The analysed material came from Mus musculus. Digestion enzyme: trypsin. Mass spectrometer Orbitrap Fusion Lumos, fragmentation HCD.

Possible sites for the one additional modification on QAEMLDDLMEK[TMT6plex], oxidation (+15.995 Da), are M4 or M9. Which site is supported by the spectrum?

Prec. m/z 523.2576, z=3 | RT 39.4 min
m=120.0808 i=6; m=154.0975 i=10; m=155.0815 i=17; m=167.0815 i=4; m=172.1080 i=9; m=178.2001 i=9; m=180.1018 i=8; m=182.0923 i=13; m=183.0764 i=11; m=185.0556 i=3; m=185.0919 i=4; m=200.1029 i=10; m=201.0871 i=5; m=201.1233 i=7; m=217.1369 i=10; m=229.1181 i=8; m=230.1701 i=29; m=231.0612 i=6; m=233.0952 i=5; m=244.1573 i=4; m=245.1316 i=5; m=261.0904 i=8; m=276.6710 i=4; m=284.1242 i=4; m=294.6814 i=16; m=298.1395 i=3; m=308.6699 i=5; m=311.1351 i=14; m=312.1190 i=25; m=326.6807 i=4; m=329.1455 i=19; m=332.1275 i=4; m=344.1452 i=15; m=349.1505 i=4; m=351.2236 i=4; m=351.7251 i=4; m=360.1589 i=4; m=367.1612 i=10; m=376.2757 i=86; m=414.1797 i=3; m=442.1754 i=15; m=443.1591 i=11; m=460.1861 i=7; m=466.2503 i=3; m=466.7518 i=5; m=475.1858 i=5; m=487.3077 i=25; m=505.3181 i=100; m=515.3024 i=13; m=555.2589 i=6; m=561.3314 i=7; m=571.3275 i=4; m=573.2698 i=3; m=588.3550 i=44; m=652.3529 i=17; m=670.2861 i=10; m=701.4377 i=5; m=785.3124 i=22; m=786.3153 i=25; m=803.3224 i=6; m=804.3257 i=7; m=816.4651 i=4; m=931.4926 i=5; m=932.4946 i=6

b4 at 460.1861, y3 at 652.3529 and b7 at 803.3224 can be explained by M9 but not by M4. Position of the modification: M9. Written out: QAEMLDDLM[Oxidation]EK[TMT6plex].

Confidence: almost certain, 99%
Ion assignments: 376.2757 y1; 505.3181 y2; 652.3529 y3; 326.6807 y3++; 200.1029 b2; 329.1455 b3; 460.1861 b4; 573.2698 b5; 803.3224 b7; 487.3077 y2-H2O; 244.1573 y2-H2O++; 588.3550 y3-CH4SO; 294.6814 y3-CH4SO++; 701.4377 y4-CH4SO; 816.4651 y5-CH4SO; 931.4926 y6-CH4SO; 182.0923 b2-H2O; 183.0764 b2-NH3; 311.1351 b3-H2O; 312.1190 b3-NH3; 442.1754 b4-H2O; 443.1591 b4-NH3; 555.2589 b5-H2O; 670.2861 b6-H2O; 785.3124 b7-H2O; 172.1080 a2; 201.0871 internal-AE; 201.1233 internal-LD-CO; 217.1369 internal-ML-CO; 229.1181 internal-LD; 231.0612 internal-DD; 233.0952 internal-EM-CO; 245.1316 internal-ML; 261.0904 internal-EM; 332.1275 internal-AEM; 344.1452 internal-LDD; 360.1589 internal-MLD; 475.1858 internal-MLDD; 230.1701 intact tag